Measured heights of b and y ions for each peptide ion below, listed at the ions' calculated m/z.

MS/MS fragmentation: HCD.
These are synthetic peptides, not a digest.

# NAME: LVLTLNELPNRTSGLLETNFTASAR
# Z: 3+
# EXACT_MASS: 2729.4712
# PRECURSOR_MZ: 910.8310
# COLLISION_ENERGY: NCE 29
# mz | rel. int. | Annotation
175.119 | 117 | y1
213.160 | 619 | b2
326.244 | 166 | b3
333.188 | 51 | y3
404.225 | 63 | y4
427.292 | 199 | b4
505.273 | 101 | y5
540.376 | 62 | b5
652.341 | 122 | y6
766.384 | 107 | y7
783.461 | 60 | b7
867.432 | 264 | y8
869.448 | 115 | y16 2+
917.974 | 999 | y17 2+
974.516 | 399 | y18 2+
996.474 | 223 | y9
1039.037 | 283 | y19 2+
1096.059 | 760 | y20 2+
1109.559 | 170 | y10
1152.601 | 542 | y21 2+
1203.125 | 551 | y22 2+
1259.667 | 545 | y23 2+
1279.664 | 65 | y12

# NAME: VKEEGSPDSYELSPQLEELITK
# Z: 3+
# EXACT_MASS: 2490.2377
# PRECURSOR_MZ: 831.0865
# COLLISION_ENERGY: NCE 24
# mz | rel. int. | Annotation
147.113 | 35 | y1
228.171 | 31 | b2
248.160 | 84 | y2
361.245 | 29 | y3
474.329 | 31 | y4
535.808 | 999 | y9 2+
579.324 | 267 | y10 2+
603.371 | 46 | y5
611.267 | 178 | b11 2+
630.309 | 115 | b6
635.866 | 31 | y11 2+
667.809 | 94 | b12 2+
711.325 | 195 | b13 2+
732.414 | 88 | y6
759.852 | 20 | b14 2+
823.881 | 24 | b15 2+
842.389 | 39 | b8
845.498 | 128 | y7
880.423 | 23 | b16 2+
929.421 | 55 | b9
931.475 | 47 | y16 2+
973.556 | 78 | y8
1070.609 | 800 | y9
1092.484 | 85 | b10
1157.641 | 326 | y10
1221.527 | 186 | b11
1270.725 | 110 | y11
1334.611 | 96 | b12
1399.768 | 34 | y12
1421.643 | 205 | b13

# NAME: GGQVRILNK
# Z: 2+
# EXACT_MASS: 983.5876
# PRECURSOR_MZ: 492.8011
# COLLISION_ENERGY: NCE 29
# mz | rel. int. | Annotation
115.050 | 112 | b2
147.113 | 484 | y1
243.109 | 248 | b3
249.643 | 17 | b5 2+
261.156 | 541 | y2
306.185 | 29 | b6 2+
342.177 | 32 | b4
362.727 | 54 | b7 2+
371.750 | 14 | y6 2+
374.240 | 109 | y3
435.780 | 135 | y7 2+
464.290 | 125 | y8 2+
487.324 | 72 | y4
498.278 | 286 | b5
611.362 | 334 | b6
643.425 | 209 | y5
724.446 | 999 | b7
742.493 | 253 | y6
838.489 | 806 | b8
870.552 | 14 | y7

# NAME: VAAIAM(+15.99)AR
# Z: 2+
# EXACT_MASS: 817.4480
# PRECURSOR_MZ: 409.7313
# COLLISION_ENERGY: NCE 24
# mz | rel. int. | Annotation
171.113 | 637 | b2
175.119 | 20 | y1
232.618 | 11 | y4 2+
242.150 | 304 | b3
246.156 | 19 | y2
289.160 | 86 | y5 2+
324.679 | 53 | y6 2+
355.234 | 25 | b4
360.197 | 29 | y7 2+
393.191 | 71 | y3
426.271 | 3 | b5
464.229 | 663 | y4
573.307 | 1 | b6
577.313 | 360 | y5
648.350 | 999 | y6
719.387 | 374 | y7

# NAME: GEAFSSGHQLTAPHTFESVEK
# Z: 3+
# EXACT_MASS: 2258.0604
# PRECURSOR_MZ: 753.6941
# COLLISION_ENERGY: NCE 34
# mz | rel. int. | Annotation
147.113 | 384 | y1
187.071 | 999 | b2
258.108 | 711 | b3
276.155 | 176 | y2
296.153 | 94 | y5 2+
375.224 | 69 | y3
405.177 | 60 | b4
462.256 | 191 | y4
488.740 | 92 | y8 2+
537.267 | 164 | y9 2+
591.298 | 103 | y5
623.309 | 47 | y11 2+
710.834 | 57 | b14 2+
738.367 | 191 | y6
761.358 | 54 | b15 2+
812.410 | 55 | y14 2+
839.415 | 262 | y7
840.921 | 79 | y15 2+
884.437 | 70 | y16 2+
899.413 | 98 | b17 2+
901.380 | 88 | b9
927.953 | 105 | y17 2+
976.473 | 107 | y8
1001.487 | 93 | y18 2+
1073.526 | 260 | y9
1115.512 | 48 | b11
1144.563 | 114 | y10
1186.549 | 111 | b12
1245.611 | 141 | y11
1358.695 | 86 | y12

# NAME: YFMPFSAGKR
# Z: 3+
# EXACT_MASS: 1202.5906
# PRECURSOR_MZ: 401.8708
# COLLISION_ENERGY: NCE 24
# mz | rel. int. | Annotation
175.119 | 60 | y1
180.621 | 8 | y3 2+
216.140 | 24 | y4 2+
259.656 | 13 | y5 2+
311.139 | 171 | b2
333.190 | 62 | y6 2+
360.235 | 97 | y3
381.716 | 999 | y7 2+
431.272 | 73 | y4
442.180 | 11 | b3
447.237 | 572 | y8 2+
518.305 | 249 | y5
520.771 | 95 | y9 2+
665.373 | 191 | y6
762.426 | 407 | y7

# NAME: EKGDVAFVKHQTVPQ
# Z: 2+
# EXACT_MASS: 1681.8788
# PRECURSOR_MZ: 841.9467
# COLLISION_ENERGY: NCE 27
# mz | rel. int. | Annotation
147.076 | 80 | y1
244.129 | 999 | y2
343.198 | 36 | y3
430.193 | 32 | b4
670.852 | 32 | b12 2+
709.363 | 23 | y6
713.378 | 24 | y13 2+
720.386 | 238 | b13 2+
768.912 | 79 | b14 2+
837.458 | 42 | y7
846.436 | 46 | b8
1083.595 | 32 | y9
1154.632 | 37 | y10
1239.648 | 38 | b11
1253.700 | 24 | y11
1439.764 | 447 | b13

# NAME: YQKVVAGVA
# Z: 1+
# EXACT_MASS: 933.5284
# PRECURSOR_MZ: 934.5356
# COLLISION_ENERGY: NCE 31
# mz | rel. int. | Annotation
292.129 | 719 | b2
420.224 | 294 | b3
519.293 | 999 | b4
618.361 | 497 | b5
643.414 | 151 | y7
689.398 | 266 | b6
746.420 | 248 | b7
845.488 | 430 | b8

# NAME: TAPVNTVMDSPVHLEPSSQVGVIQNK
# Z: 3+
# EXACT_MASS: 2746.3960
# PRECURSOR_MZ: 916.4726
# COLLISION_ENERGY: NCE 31
# mz | rel. int. | Annotation
147.113 | 431 | y1
173.092 | 404 | b2
261.156 | 448 | y2
270.145 | 206 | b3
389.214 | 493 | y3
502.298 | 404 | y4
578.820 | 191 | y11 2+
658.388 | 387 | y6
768.412 | 291 | y14 2+
909.989 | 533 | y17 2+
967.503 | 618 | y18 2+
1033.023 | 851 | y19 2+
1082.557 | 425 | y20 2+
1133.081 | 409 | y21 2+
1156.632 | 999 | y11
1190.102 | 802 | y22 2+
1285.675 | 275 | y12

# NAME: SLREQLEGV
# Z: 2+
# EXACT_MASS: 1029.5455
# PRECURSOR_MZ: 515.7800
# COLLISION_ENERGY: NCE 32
# mz | rel. int. | Annotation
118.086 | 389 | y1
175.108 | 656 | y2
201.123 | 104 | b2
304.150 | 30 | y3
307.666 | 31 | b5 2+
357.224 | 77 | b3
486.267 | 88 | b4
614.326 | 519 | b5
727.410 | 490 | b6
830.437 | 71 | y7
856.452 | 999 | b7
913.474 | 408 | b8

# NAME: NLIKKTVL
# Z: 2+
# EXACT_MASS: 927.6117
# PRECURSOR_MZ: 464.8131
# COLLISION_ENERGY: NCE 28
# mz | rel. int. | Annotation
132.102 | 231 | y1
228.134 | 725 | b2
231.170 | 107 | y2
332.218 | 44 | y3
341.218 | 205 | b3
351.250 | 158 | y6 2+
399.266 | 165 | b7 2+
407.792 | 303 | y7 2+
460.313 | 182 | y4
588.408 | 635 | y5
597.408 | 65 | b5
698.456 | 119 | b6
701.492 | 999 | y6
797.524 | 105 | b7
814.576 | 35 | y7

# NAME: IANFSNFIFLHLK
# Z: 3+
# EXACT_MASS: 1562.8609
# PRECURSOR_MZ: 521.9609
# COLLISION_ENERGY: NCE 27
# mz | rel. int. | Annotation
147.113 | 72 | y1
185.128 | 376 | b2
260.197 | 128 | y2
299.171 | 83 | b3
329.208 | 57 | y5 2+
385.750 | 39 | y6 2+
397.256 | 239 | y3
446.240 | 36 | b4
459.284 | 28 | y7 2+
510.340 | 227 | y4
516.305 | 36 | y8 2+
533.272 | 27 | b5
559.821 | 129 | y9 2+
633.356 | 230 | y10 2+
647.315 | 128 | b6
652.843 | 13 | b11 2+
657.408 | 999 | y5
690.377 | 365 | y11 2+
725.896 | 494 | y12 2+
770.492 | 412 | y6
794.383 | 174 | b7
907.467 | 15 | b8
917.561 | 172 | y7
1031.604 | 166 | y8
1118.636 | 293 | y9
1265.704 | 44 | y10
1304.679 | 10 | b11